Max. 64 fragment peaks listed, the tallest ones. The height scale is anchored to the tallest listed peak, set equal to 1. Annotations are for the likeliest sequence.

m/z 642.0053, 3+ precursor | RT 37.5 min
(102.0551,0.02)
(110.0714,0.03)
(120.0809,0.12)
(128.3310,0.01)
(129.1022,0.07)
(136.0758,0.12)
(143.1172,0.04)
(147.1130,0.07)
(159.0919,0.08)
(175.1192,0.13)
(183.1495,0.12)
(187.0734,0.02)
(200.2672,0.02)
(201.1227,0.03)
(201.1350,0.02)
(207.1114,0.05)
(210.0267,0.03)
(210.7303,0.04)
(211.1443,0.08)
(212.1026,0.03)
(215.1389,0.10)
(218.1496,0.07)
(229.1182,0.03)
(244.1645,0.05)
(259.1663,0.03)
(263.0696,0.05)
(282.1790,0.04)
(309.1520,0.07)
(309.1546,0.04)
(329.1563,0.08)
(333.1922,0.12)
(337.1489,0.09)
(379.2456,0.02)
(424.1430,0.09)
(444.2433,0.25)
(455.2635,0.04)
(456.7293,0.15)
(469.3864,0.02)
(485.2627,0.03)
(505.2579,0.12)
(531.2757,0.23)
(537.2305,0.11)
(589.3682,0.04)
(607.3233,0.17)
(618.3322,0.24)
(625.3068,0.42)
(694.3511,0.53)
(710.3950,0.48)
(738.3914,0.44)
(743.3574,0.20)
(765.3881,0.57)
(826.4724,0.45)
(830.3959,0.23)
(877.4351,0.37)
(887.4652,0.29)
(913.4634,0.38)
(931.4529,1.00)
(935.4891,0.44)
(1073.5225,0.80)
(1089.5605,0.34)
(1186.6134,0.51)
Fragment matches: 120.0809 (immonium F) | 175.1192 (y1+) | 212.1026 (int GPG) | 282.1790 (int ALP) | 309.1546 (int PGPG) | 329.1563 (b3+) | 607.3233 (y5+) | 625.3068 (b7+) | 694.3511 (y6+) | 710.3950 (a8+) | 738.3914 (b8+) | 765.3881 (y7+) | 935.4891 (y9+) | 1089.5605 (y11+) | 1186.6134 (y12+)
Best candidate: RGDPAGALPGPGLASPSFTR
Conf.: probable
Chemical formula: C84H134N26O26 | Monoisotopic mass: 1922.9963 Da | Cleavages seen: 9 of 19 | Taxon: Chlamydomonas reinhardtii | Measured neutral mass: 1922.994 Da

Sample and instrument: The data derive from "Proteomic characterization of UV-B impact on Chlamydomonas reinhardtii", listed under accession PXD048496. Organism: Chlamydomonas reinhardtii. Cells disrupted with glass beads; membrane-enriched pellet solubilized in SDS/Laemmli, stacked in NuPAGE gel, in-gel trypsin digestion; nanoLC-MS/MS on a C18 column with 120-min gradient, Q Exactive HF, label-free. The sample: material: cells, membrane-enriched pellet; treatment: control (UV-B blocked); time: 16 h; medium: High Salt Medium. Proteolysis: trypsin. Instrument: Q Exactive HF.